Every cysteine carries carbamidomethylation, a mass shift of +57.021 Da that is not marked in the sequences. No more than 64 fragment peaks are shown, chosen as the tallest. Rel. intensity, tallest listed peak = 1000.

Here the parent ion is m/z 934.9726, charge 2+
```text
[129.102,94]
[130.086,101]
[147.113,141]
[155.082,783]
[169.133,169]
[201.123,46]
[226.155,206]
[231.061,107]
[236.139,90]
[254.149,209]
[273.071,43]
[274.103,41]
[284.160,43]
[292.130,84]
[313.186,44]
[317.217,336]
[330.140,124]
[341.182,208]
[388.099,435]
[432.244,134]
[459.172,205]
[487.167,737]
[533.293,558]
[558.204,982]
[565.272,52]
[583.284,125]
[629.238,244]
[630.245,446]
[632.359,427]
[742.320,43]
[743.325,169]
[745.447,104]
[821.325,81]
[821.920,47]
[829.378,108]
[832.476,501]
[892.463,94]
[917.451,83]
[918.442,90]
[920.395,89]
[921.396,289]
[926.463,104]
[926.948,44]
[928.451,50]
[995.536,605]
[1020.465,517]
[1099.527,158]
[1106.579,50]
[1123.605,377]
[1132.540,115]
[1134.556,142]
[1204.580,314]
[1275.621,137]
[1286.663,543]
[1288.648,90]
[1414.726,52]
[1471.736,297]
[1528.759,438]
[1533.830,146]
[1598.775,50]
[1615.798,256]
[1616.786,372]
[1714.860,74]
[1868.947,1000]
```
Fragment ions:
y1 +K: 147.113
y3 +GL: 317.217
y4 +D: 432.244
y5 +T: 533.293
y6 +V: 632.359
y7 +I: 745.447
y8 +S: 832.476
y9 +Y: 995.536
y10 +Q: 1123.605
y11 +Y: 1286.663
y12 +Q: 1414.726
y13 +G: 1471.736
y14 +G: 1528.759
y15 +S: 1615.798
y16 +V: 1714.860
b2 +GP: 155.082
b3 +V: 254.149
b4 +S: 341.182
b7 +GGQ: 583.284
y1-H2O: 129.102
y1-NH3: 130.086
y10-NH3: 1106.579
y15-NH3: 1598.775
b3-H2O: 236.139
b7-H2O: 565.272
a3: 226.155
a4: 313.186
prec-NH3++: 926.463
prec: 1868.947
int SI: 201.123
int TDG: 274.103
int PVS: 284.160
int QY: 292.130
int SGGQ: 330.140
Assignment: GPVSGGQYQYSIVTDGLK (0.99)
Modified residues: none | Molecular formula: C83H129N21O28 | Calculated mass: 1867.9316 Da | Precursor mass error: -0.5 ppm | Explained intensity: 56% | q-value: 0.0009 | Taxon: Nematostella vectensis | Precursor neutral mass: 1867.931 Da | Peptide ends: one end was not made by the enzyme | Stretches of unproven order: G1-P2, G16-L17

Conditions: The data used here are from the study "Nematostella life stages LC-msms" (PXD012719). The specimen is from Nematostella vectensis. Proteins were cut into peptides with trypsin. Instrument: Q Exactive. Processing: isotope clusters collapsed and converted to charge 1; other peaks left as measured.